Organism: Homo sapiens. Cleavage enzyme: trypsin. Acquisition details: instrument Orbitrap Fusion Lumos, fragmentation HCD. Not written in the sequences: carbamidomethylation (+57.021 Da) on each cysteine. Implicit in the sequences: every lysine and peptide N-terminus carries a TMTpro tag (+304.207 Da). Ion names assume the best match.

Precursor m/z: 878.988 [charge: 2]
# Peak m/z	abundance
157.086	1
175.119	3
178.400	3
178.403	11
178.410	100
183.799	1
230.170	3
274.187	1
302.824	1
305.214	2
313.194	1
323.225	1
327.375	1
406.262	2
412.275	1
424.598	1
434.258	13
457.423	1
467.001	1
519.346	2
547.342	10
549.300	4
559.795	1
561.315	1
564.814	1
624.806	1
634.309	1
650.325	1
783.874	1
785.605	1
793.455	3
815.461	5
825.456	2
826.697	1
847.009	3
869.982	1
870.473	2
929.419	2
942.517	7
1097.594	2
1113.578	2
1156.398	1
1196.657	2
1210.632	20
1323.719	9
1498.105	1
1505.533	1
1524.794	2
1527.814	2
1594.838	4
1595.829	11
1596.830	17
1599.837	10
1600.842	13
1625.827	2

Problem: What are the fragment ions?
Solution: y1 +R = 175.119, y2 +V = 274.187, y4 +WT = 561.315, y8 = 942.517, y10 +GN = 1113.578, y11 +P = 1210.632, y12 +L = 1323.719, b1 +E = 434.258, b2 +L = 547.342, b5 +PGN = 815.461, b8 +PNA = 1097.594, b9 +V = 1196.657, a1 = 406.262, a2 = 519.346, precursor-H2O^2+ = 869.982, precursor-NH3^2+ = 870.473, cleaved tag = 305.214

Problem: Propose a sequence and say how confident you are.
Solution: ELPGNPNAVWTVR
Estimated confidence: confident, 99%
Alternatives: none found

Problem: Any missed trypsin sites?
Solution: None.

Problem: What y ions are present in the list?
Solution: y1, y2, y4, y8, y10, y11 and y12.